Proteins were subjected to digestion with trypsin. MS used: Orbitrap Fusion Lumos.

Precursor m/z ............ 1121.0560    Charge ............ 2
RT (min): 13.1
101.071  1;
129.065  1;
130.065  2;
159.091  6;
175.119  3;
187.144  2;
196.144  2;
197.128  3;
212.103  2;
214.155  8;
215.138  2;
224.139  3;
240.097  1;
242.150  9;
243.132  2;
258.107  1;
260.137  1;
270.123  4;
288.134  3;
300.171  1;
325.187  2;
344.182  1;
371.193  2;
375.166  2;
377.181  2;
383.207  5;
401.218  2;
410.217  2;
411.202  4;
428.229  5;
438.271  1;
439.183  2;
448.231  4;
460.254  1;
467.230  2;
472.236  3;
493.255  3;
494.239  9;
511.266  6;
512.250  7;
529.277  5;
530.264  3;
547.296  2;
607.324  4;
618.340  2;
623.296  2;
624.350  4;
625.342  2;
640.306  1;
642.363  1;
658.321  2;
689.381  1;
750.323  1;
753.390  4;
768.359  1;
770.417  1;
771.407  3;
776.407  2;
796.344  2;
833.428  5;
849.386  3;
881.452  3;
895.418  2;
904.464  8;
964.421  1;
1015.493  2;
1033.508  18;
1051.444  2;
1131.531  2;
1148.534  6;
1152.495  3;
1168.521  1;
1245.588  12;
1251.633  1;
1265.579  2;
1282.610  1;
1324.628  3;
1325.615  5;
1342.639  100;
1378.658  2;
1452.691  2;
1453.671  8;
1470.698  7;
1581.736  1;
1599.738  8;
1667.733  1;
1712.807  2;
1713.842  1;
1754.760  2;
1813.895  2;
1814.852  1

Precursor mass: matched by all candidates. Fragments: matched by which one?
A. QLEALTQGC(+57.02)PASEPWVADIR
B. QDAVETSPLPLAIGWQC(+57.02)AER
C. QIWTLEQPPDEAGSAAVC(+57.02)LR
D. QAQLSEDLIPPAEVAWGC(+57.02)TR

Select C (QIWTLEQPPDEAGSAAVC(+57.02)LR). Totals of matched b and y ions: 3 for A, 1 for B, 20 for C and 3 for D.

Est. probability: 99%
Assignments: a1 at 101.071, AG internal at 129.065, immonium W at 159.091, y1 at 175.119, TL-CO internal at 187.144, TL-H2O internal at 197.128, a2 at 214.155, TL internal at 215.138, b2-H2O at 224.139, EQ-H2O internal at 240.097, b2 at 242.150, LE internal at 243.132, EQ internal at 258.107, WT-CO internal at 260.137, WT-H2O internal at 270.123, WT internal at 288.134, IW internal at 300.171, TLE internal at 344.182, LEQ internal at 371.193, IWT-H2O internal at 383.207, IWT internal at 401.218, b3-H2O at 410.217, b3-NH3 at 411.202, b3 at 428.229, PPDE internal at 439.183, y3 at 448.231, TLEQ internal at 472.236, b4-H2O at 511.266, b4-NH3 at 512.250, b4 at 529.277, WTLE internal at 530.264, y4 at 547.296, y5 at 618.340, y12²⁺ at 623.296, b5-H2O at 624.350, b5 at 642.363, y6 at 689.381, b6-H2O at 753.390, b6 at 771.407, y7 at 776.407, y8 at 833.428, b7-H2O at 881.452, y9 at 904.464, y10-H2O at 1015.493, y10 at 1033.508, y11 at 1148.534, y12 at 1245.588, y13-H2O at 1324.628, y13-NH3 at 1325.615, y13 at 1342.639, y14-H2O at 1452.691, y14-NH3 at 1453.671, y14 at 1470.698, y15-H2O at 1581.736, y15 at 1599.738